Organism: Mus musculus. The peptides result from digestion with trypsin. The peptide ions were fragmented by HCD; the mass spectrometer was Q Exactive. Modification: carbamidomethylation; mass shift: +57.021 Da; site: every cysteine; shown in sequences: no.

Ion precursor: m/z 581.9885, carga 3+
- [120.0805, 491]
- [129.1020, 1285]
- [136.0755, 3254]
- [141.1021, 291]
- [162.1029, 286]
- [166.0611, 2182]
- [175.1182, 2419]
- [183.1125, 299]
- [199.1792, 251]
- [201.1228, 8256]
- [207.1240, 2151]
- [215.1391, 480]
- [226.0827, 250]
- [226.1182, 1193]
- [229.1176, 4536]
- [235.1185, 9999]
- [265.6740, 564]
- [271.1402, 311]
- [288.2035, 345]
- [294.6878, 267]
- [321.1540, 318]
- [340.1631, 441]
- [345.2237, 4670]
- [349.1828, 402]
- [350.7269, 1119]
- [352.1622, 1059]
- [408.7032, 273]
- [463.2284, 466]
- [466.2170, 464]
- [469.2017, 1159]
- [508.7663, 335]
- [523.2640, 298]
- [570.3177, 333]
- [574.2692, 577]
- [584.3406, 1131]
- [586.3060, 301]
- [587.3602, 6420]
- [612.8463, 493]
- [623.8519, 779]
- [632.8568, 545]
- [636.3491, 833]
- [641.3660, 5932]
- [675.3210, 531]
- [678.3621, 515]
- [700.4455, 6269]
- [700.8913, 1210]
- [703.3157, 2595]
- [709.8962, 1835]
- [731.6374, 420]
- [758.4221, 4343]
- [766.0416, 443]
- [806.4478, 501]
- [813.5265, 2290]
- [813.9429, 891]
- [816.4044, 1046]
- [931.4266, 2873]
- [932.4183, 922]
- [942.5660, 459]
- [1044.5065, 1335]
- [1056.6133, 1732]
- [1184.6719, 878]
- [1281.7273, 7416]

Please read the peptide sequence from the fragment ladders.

A precursor at m/z 581.9885 with charge 3+ means a neutral mass of 1742.944 Da.

From a start of water plus a proton (19.018), the y ions read from the C-terminal end:
y1 175.1182: +156.1004 = R
y2 288.2035: +113.0853 = L/I
y3 345.2237: +57.0202 = G
y? 587.3602: +242.1365 = maybe E + L/I, or K + N; order not shown
y? 700.4455: +113.0853 = L/I
y? 813.5265: +113.0810 = L/I
y? 942.5660: +129.0395 = E
y? 1056.6133: +114.0473 = N
y? 1184.6719: +128.0586 = Q
y? 1281.7273: +97.0554 = P
The last y ion falls 462.22 short of MH+, which corresponds to a stretch of undetermined residues

b series from the N-terminal end, starting value H+ (1.007):
b2 229.1176: +228.1103 = maybe D + L/I, or E + V, or M + P; order not shown
b4 463.2284: +234.1108 = maybe A + Y, or F + S, or H + P; order not shown
b? 931.4266: +468.1982 = a stretch of undetermined residues
b? 1044.5065: +113.0799 = L/I

Putting the steps together: (228.1103 Da)(234.1108 Da)PQNELL(242.1365 Da)GLR. This is not a full sequence. Leu and Ile weigh the same, so both are written L.

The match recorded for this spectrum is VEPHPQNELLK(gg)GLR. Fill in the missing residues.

VE weighs 228.111, for the gap of 228.1103.
PH weighs 234.112, for the gap of 234.1108.
K(gg) weighs 242.138, for the gap of 242.1365.
Whole peptide: calculated 1742.943 Da, measured 1742.944.

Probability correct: 0.99
Matched peaks:
int. PH	235.1185
a2	201.1228
y10	1281.7273
y4	587.3602
y5	700.4455
y10²⁺	641.3660
y3	345.2237
b2	229.1176
y12²⁺	758.4221
b8	931.4266
int. PHPQNE	703.3157
y1	175.1182
y6	813.5265
int. PH-CO	207.1240
y11²⁺	709.8962
y8	1056.6133
b9	1044.5065
y11-H2O²⁺	700.8913
int. PQ	226.1182
int. PQNE	469.2017
y5²⁺	350.7269
y13-H2O²⁺	813.9429
y9	1184.6719
int. PHPQN	574.2692
y10-NH3²⁺	632.8568
b4	463.2284
b8²⁺	466.2170
y7	942.5660
int. PQN	340.1631
y2	288.2035